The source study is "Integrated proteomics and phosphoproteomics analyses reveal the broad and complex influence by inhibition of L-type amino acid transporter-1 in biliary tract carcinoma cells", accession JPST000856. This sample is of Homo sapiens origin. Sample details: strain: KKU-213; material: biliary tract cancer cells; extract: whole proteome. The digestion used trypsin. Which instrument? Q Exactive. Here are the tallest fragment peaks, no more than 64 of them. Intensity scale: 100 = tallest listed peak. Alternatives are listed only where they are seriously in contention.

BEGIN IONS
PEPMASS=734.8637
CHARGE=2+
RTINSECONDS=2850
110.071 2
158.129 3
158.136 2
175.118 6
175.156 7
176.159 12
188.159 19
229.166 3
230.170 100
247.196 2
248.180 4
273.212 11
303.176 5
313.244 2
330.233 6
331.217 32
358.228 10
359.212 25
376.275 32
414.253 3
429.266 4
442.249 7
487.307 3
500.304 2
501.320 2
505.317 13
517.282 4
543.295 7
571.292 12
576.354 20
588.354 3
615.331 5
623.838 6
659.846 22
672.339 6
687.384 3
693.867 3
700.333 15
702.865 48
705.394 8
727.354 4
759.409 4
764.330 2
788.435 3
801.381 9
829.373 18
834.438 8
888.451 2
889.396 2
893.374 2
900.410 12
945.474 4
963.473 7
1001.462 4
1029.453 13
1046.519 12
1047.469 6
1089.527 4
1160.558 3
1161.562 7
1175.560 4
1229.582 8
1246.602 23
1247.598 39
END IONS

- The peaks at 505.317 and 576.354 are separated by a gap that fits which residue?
  They sit 71.037 apart, and that matches alanine (A) (residue mass 71.037).

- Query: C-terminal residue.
  It is lysine (K).

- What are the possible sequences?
  [TMT6plex]-EM[Oxidation]EEEAEK[TMT6plex] (confident)

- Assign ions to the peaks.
  376.275: y(1), 505.317: y(2), 576.354: y(3), 705.394: y(4), 834.438: y(5), 963.473: y(6), 359.212: b(1), 764.330: b(4), 893.374: b(5), 487.307: y(2)-H2O, 687.384: y(4)-H2O, 945.474: y(6)-H2O, 1046.519: y(7)-CH4SO, 442.249: b(2)-CH4SO, 571.292: b(3)-CH4SO, 700.333: b(4)-CH4SO, 829.373: b(5)-CH4SO, 900.410: b(6)-CH4SO, 1029.453: b(7)-CH4SO, 331.217: a(1), 702.865: parent-CH4SO(2+), 230.170: whole tag

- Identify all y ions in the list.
  y1, y2, y3, y4, y5 and y6.

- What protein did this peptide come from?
  Polyadenylate-binding protein 2 (PABPN1, Q86U42), residues 128 to 135 (shared; other genes: 1).

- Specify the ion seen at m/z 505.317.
  m/z 505.317 = y(2); the last 2 residues (EK), charge 1+.

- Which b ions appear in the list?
  b1, b4 and b5.